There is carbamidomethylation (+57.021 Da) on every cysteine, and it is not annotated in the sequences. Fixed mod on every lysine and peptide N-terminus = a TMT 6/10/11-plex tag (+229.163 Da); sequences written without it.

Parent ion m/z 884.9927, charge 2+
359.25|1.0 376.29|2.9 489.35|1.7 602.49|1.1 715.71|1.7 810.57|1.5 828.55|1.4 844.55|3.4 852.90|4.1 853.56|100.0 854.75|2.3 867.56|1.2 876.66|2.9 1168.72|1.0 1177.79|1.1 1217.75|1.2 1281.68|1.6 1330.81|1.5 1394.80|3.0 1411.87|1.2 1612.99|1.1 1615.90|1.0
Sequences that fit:
1) EM[Oxidation]SGSTSELLIK - 0.90
Mods: oxidation on M2 | Calculated monoisotopic mass: 1767.9694 Da | Matched intensity: 7% | Backbone bonds with an ion: 4 of 11 | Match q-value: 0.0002 | From protein: E3 ubiquitin-protein ligase RAD18 (RAD18, Q9NS91) | Protein positions: 140-151 | Order not shown by the fragments: E1-S7, E8-L9
Peaks accounted for: {"y(1)": 376.29, "y(2)": 489.35, "y(3)": 602.49, "y(5)": 844.55}

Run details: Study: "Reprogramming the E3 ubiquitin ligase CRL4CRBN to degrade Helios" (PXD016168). The sample comes from Homo sapiens. Recorded for this sample: run type: fraction series; strain: Jurkat; material: cells; health: T-cell acute lymphoblastic leukemia cell line; time: 4 hours; tmt channels: vehicle (DMSO) x3, ALV1 1 µM, ALV2 1 µM; fraction: 18. Protease used: trypsin. Acquisition details: instrument Orbitrap Fusion Lumos, fragmentation CID. Fragment tolerance: 0.5 m/z.